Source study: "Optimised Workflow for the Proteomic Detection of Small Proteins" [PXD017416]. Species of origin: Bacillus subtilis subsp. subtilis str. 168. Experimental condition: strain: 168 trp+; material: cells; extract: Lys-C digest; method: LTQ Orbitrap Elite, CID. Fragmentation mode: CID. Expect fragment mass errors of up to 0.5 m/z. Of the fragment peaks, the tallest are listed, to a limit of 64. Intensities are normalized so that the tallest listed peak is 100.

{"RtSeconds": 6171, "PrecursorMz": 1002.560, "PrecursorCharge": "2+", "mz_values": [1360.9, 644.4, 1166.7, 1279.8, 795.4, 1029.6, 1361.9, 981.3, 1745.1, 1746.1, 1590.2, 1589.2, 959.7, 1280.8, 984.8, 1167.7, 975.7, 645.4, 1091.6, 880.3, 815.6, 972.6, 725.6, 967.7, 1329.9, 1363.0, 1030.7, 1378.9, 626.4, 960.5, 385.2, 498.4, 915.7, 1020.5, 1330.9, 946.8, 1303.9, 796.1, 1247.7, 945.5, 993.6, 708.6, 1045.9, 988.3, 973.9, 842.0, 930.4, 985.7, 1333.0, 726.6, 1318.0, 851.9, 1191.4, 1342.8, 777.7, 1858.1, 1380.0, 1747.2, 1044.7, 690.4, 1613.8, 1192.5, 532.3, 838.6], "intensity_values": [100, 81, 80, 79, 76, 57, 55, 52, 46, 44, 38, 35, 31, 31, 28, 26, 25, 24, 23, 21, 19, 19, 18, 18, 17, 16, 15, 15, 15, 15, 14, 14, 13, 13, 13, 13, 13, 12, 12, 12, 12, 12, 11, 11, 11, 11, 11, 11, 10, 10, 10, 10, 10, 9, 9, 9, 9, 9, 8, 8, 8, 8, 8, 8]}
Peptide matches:
1) (cam)-STGLPLVLHGGTGIPTADIK [0.80]
Measured neutral mass: 2003.105 Da
Annotation: 1360.9 b14, 644.4 y6, 1166.7 y12, 1279.8 y13, 795.4 y16(2+), 1029.6 y11, 1361.9 b14 13C, 1745.1 b18, 1746.1 b18 13C, 1590.2 y16 13C, 1589.2 y16, 1280.8 y13 13C, 1167.7 y12 13C, 975.7 b9, 645.4 y6 13C, 880.3 y18(2+), 815.6 b17(2+), 972.6 y10, 725.6 b7, 1030.7 y11 13C, 1378.9 y14, 626.4 b6, 915.7 y9, 1247.7 b13, 993.6 p-H2O(2+), 726.6 b7 13C, 1342.8 b14-H2O, 1858.1 b19, 1380.0 y14 13C, 838.6 b8